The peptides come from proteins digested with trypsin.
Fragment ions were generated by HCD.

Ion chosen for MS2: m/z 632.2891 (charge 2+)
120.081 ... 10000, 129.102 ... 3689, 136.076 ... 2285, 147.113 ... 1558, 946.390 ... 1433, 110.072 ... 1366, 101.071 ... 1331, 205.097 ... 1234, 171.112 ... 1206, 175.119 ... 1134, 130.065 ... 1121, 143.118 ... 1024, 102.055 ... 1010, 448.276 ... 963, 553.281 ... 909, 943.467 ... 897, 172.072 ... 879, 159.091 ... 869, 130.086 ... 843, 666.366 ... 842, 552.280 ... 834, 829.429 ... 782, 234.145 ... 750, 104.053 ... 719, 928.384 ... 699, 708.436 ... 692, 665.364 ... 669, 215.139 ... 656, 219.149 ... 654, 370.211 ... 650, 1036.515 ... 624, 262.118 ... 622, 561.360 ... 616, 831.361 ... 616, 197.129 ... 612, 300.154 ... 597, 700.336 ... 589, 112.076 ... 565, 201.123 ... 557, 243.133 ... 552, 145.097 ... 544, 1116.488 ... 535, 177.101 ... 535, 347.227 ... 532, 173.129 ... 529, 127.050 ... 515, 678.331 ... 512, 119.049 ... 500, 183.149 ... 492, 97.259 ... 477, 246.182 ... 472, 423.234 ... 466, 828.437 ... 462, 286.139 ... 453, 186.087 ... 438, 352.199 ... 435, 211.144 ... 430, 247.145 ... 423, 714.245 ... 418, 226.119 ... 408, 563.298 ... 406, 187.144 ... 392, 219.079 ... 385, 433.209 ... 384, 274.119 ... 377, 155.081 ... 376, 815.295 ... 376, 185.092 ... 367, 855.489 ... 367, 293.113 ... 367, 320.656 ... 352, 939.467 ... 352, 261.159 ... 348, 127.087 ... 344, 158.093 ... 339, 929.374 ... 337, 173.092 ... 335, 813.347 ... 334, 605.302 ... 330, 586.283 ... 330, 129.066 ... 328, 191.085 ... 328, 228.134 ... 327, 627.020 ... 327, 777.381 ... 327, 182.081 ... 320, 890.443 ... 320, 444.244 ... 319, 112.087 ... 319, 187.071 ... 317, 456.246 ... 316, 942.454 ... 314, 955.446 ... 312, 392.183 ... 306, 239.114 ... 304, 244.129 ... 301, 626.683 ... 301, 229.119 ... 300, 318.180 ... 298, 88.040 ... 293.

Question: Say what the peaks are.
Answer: 370.211 y3 +HTL | 586.283 y5 +TD | 700.336 y6 +N | 831.361 y7 +M | 946.390 y8 +D | 1116.488 y10 +GI | 205.097 b2 +FG | 318.180 b3 +I | 433.209 b4 +D | 215.139 y2-H2O | 352.199 y3-H2O | 813.347 y7-H2O | 928.384 y8-H2O | 929.374 y8-NH3 | 177.101 a2 | 286.139 internal GID | 88.040 imm D | 104.053 imm M | 110.072 imm H | 120.081 imm F

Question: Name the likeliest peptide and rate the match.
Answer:
1) FGIDMNTDHTL | 99%

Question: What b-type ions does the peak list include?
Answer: b2, b3 and b4.

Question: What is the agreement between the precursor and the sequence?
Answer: The error is +2.8 ppm, given a calculated m/z of 632.2873.

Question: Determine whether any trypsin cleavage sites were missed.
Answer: It has none.